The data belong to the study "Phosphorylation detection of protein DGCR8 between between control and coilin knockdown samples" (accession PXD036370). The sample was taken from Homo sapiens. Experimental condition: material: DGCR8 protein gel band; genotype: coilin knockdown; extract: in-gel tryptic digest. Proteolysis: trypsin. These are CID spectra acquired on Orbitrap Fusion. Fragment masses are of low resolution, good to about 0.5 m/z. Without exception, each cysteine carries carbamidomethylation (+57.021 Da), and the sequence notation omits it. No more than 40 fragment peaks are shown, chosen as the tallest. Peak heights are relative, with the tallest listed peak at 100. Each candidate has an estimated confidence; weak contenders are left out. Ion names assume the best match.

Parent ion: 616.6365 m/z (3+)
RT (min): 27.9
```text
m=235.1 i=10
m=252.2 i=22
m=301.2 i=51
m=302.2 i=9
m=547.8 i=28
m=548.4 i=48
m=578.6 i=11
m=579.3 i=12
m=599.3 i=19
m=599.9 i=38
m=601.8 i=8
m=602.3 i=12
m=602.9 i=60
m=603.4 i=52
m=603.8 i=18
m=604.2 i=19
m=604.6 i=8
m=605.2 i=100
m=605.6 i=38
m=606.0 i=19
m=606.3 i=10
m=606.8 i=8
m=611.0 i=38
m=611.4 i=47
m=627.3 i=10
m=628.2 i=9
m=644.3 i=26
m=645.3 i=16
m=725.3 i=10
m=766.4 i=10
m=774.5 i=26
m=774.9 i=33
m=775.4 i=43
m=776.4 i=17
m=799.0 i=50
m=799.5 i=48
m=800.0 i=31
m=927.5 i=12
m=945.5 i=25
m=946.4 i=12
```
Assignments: y_3 +PGK 301.2, y_7 775.4, y_11 2+ 602.9, y_15 2+ 799.0, b_2 +NH 252.2, b_6 644.3, b_9 +TSI 945.5, b_13 2+ 725.3, b_14 2+ +V 774.5, b_2-NH3 235.1, b_6-NH3 627.3, b_11-H2O 2+ 601.8, y_7 isotope 776.4, b_9 isotope 946.4
Match: NHGM[+31.9898]GDTSIKFEVVPGK, probability 0.40; alternatively other, probability 0.60